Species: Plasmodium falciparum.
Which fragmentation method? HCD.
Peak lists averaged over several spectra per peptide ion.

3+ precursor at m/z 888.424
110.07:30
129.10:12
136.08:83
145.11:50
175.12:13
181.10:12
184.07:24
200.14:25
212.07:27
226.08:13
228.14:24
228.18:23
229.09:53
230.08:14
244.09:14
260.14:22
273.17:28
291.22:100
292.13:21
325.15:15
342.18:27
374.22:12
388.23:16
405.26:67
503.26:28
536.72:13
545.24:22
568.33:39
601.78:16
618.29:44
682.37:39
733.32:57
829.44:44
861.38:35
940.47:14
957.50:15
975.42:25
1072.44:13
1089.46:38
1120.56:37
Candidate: (itraq4)-QTEDDQNNINNIYQFNYNK(itraq4)
P(correct): 99%
PTMs: an iTRAQ 4-plex tag on the N-terminus and an iTRAQ 4-plex tag on K19
Chemical formula: C109[13C]6H171N31[15N]2O40
Matched intensity: 79%
Marked peaks: 291.22 y1; 136.08 Y immonium; 405.26 y2; 733.32 b5; 229.09 internal-NN; 145.11 intact tag; 618.29 b4; 829.44 y5; 682.37 y4; 568.33 y3; 1089.46 b8; 1120.56 y7; 861.38 b6; 503.26 b3; 273.17 b1; 342.18 internal-NNI; 975.42 b7; 200.14 internal-NI-28; 228.14 internal-NI; 292.13 internal-YQ; 388.23 y2-17; 957.50 y6; 940.47 y6-17; 244.09 internal-DQ; 1072.44 b8-17; 374.22 b2